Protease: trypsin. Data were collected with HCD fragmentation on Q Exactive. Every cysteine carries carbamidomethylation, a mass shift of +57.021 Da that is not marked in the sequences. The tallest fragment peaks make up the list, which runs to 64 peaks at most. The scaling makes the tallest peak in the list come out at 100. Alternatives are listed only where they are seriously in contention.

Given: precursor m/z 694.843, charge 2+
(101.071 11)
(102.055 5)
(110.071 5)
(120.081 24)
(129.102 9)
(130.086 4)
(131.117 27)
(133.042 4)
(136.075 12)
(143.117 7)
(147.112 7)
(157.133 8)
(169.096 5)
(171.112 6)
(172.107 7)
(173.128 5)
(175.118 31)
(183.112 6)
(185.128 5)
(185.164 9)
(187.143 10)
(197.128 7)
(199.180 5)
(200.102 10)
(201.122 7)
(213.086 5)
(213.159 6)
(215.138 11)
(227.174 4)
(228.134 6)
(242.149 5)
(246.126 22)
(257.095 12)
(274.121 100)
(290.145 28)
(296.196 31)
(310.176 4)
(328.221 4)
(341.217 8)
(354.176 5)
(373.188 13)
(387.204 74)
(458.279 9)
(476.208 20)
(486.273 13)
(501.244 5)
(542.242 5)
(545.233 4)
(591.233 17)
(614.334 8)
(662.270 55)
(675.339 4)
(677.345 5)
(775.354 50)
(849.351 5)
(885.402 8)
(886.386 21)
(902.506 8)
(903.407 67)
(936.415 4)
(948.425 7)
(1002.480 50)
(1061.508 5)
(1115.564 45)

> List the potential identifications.
LCLVQIADADDR - 99%

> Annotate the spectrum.
- 274.121: b2
- 387.204: b3
- 903.407: y8
- 662.270: y6
- 775.354: y7
- 1002.480: y9
- 1115.564: y10
- 175.118: y1
- 290.145: y2
- 246.126: a2
- 886.386: y8-NH3
- 476.208: y4
- 591.233: y5
- 373.188: int CLV
- 486.273: b4
- 101.071: imm Q
- 185.164: int LV-CO
- 458.279: a4
- 157.133: int IA-CO
- 341.217: int LVQ
- 885.402: y8-H2O
- 614.334: b5
- 213.159: int LV
- 228.134: int VQ
- 501.244: int CLVQ
- 185.128: int IA
- 242.149: int QI
- 133.042: imm C(cam)

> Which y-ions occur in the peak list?
y1, y2, y4, y5, y6, y7, y8, y9 and y10.